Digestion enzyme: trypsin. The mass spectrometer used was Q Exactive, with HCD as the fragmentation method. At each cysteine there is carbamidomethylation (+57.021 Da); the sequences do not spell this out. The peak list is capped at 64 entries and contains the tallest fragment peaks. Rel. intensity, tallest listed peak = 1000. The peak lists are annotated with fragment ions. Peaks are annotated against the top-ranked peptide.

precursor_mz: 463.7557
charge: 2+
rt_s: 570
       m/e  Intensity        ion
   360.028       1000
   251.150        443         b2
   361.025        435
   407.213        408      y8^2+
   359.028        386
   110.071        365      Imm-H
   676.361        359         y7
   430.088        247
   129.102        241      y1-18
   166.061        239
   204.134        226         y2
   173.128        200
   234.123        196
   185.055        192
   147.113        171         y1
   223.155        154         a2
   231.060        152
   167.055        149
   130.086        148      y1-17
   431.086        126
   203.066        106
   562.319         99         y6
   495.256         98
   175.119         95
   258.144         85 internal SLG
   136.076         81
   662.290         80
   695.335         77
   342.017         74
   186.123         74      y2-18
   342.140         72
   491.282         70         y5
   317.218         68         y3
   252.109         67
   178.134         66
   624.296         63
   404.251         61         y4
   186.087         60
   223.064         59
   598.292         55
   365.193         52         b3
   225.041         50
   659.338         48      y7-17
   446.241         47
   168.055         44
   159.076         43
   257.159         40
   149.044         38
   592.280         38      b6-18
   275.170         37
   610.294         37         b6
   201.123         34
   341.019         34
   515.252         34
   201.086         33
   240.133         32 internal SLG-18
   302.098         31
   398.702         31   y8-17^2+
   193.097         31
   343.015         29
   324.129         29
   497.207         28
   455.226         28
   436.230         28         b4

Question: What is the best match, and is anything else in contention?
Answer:
- LHNASSLGK (confidence 99%)

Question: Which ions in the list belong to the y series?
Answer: y1, y2, y3, y4, y5, y6, y7 and y8.

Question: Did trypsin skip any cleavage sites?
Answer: No site was missed.

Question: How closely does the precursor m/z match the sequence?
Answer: The computed m/z is 463.7563; the error is therefore -1.4 ppm.

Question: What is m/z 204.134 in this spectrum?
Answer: m/z 204.134: y2, the last 2 residues (GK), charge 1+.